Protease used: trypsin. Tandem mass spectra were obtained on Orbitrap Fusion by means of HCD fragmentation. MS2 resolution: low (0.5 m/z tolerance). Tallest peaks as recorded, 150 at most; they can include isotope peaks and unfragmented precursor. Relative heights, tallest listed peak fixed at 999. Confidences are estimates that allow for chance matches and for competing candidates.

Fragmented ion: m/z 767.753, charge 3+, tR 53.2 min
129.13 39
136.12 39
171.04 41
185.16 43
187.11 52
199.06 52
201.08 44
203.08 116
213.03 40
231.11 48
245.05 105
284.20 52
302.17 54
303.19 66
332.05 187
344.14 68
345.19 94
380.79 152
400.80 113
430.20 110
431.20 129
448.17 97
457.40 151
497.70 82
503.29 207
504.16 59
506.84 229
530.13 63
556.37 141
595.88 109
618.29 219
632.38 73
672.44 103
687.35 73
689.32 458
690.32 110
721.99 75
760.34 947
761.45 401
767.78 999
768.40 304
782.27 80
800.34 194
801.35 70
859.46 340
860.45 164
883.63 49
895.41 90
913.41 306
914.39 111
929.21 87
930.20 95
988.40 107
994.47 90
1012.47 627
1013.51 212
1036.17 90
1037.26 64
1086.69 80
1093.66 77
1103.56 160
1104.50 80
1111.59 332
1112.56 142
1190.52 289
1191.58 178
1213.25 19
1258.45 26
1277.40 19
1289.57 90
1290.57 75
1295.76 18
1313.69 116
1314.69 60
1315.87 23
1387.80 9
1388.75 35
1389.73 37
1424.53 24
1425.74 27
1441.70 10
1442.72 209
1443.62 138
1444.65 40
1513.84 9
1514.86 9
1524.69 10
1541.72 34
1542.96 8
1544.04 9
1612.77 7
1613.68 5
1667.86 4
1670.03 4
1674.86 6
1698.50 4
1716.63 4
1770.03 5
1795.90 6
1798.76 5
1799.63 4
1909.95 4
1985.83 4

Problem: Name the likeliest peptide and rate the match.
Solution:
#1 ETNVSRIIVVSDEVAADTVRK, probability 0.99

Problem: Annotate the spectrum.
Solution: 129.13 = y1-18; 203.08 = a2; 213.03 = b2-18; 231.11 = b2; 303.19 = y2; 344.14 = b6^2; 345.19 = y6^2 or b3; 380.79 = y7^2; 400.80 = b7^2; 430.20 = y8^2; 457.40 = b8^2; 503.29 = y4; 504.16 = y4 M+1; 506.84 = b9^2; 556.37 = b10^2; 595.88 = y11^2; 618.29 = y5; 687.35 = b6; 689.32 = y6; 690.32 = y6 M+1; 721.99 = b13^2; 760.34 = y7; 761.45 = y7 M+1; 782.27 = b7-18; 800.34 = b7; 801.35 = b7 M+1; 859.46 = y8; 860.45 = y8 M+1; 895.41 = b8-18; 913.41 = b8; 914.39 = b8 M+1; 929.21 = y17^2; 988.40 = y9; 994.47 = b9-18; 1012.47 = b9; 1013.51 = b9 M+1; 1036.17 = y19^2; 1086.69 = y20^2; 1093.66 = b10-18; 1103.56 = y10; 1104.50 = y10 M+1; 1111.59 = b10; 1112.56 = b10 M+1; 1190.52 = y11; 1191.58 = y11 M+1; 1289.57 = y12; 1290.57 = y12 M+1; 1313.69 = b12; 1314.69 = b12 M+1; 1388.75 = y13; 1389.73 = y13 M+1; 1425.74 = b13-17; 1442.72 = b13; 1443.62 = b13 M+1; 1541.72 = b14; 1612.77 = b15; 1613.68 = b15 M+1; 1798.76 = b17; 1799.63 = b17 M+1